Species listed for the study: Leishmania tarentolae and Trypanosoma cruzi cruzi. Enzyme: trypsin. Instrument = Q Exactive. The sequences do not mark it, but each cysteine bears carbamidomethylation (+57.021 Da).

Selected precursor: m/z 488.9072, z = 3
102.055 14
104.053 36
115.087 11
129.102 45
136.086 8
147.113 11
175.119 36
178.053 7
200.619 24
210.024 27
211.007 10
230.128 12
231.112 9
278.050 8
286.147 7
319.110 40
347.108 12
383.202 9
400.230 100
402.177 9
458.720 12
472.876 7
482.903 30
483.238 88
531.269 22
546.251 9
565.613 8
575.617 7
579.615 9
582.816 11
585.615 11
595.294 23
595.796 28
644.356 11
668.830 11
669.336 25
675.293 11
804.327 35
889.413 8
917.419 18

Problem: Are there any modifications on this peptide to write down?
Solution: Negative.

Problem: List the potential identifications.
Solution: QFMREELMPQR, confident, 99%

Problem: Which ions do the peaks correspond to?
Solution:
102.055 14 imm(E)
104.053 36 imm(M)
115.087 11 unassigned
129.102 45 unassigned
136.086 8 unassigned
147.113 11 unassigned
175.119 36 y1
178.053 7 unassigned
200.619 24 y3²⁺
210.024 27 unassigned
211.007 10 unassigned
230.128 12 unassigned
231.112 9 unassigned
278.050 8 unassigned
286.147 7 unassigned
319.110 40 unassigned
347.108 12 unassigned
383.202 9 y3-NH3
400.230 100 y3
402.177 9 b6-H2O²⁺
458.720 12 b7-H2O²⁺
472.876 7 unassigned
482.903 30 precursor-H2O³⁺
483.238 88 unassigned
531.269 22 y4
546.251 9 b4-NH3
565.613 8 unassigned
575.617 7 unassigned
579.615 9 unassigned
582.816 11 unassigned
585.615 11 unassigned
595.294 23 y9²⁺
595.796 28 y9²⁺+i
644.356 11 y5
668.830 11 y10²⁺
669.336 25 unassigned
675.293 11 b5-NH3
804.327 35 b6-NH3
889.413 8 unassigned
917.419 18 b7-NH3

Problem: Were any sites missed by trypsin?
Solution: 1 altogether: after R4.